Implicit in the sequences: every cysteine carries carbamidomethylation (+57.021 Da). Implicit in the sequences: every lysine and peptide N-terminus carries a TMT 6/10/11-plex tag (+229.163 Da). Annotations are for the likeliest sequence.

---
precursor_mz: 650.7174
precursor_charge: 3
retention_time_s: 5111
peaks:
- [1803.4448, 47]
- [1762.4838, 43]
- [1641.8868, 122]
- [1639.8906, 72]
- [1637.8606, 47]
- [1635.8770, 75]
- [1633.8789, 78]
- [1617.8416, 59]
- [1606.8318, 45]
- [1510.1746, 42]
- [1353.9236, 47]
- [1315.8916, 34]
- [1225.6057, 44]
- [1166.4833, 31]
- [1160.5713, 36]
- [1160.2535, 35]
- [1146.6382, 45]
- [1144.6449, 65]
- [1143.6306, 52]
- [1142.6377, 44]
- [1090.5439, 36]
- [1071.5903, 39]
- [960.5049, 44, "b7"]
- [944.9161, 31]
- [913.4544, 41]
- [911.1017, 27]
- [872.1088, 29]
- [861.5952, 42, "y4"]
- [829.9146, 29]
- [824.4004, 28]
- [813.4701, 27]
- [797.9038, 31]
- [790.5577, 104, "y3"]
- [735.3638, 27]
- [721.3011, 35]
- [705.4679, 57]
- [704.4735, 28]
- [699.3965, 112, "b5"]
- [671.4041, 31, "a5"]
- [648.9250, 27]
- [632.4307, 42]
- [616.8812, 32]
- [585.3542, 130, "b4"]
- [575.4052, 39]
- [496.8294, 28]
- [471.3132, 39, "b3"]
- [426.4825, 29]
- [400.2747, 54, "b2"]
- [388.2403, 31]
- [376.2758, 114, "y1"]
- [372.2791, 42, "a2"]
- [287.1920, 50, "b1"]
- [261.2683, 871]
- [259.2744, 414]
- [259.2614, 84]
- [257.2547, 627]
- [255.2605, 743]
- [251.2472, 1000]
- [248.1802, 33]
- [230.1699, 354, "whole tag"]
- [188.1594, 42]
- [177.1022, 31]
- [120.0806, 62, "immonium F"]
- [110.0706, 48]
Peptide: GLANNFNEAGKK
Match confidence: 90%
Formula: C78[13C]12H147N20[15N]3O24; Calculated monoisotopic mass: 1949.1303 Da; Precursor error: +0.0 ppm; Bonds covered: 9 of 11; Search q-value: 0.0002; Protein: Cilia- and flagella-associated protein 54 (MGAL_10B075057, A0A8B6BSB9); Location: 1177-1188; Organism: Mytilus galloprovincialis; Stretches of unproven order: F6-N7, G10-K11

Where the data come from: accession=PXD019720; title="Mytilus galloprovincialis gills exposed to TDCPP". The sample was taken from Mytilus galloprovincialis. Sample conditions: run type: fraction series; material: gills; mixed conditions: control, solvent control (acetone) and TDCPP 10 µg/L at 7 and 28 days; extract: high pH reversed-phase peptide fraction; fraction: fraction 6. For digestion, trypsin was used. Spectrometer: LTQ Orbitrap Elite.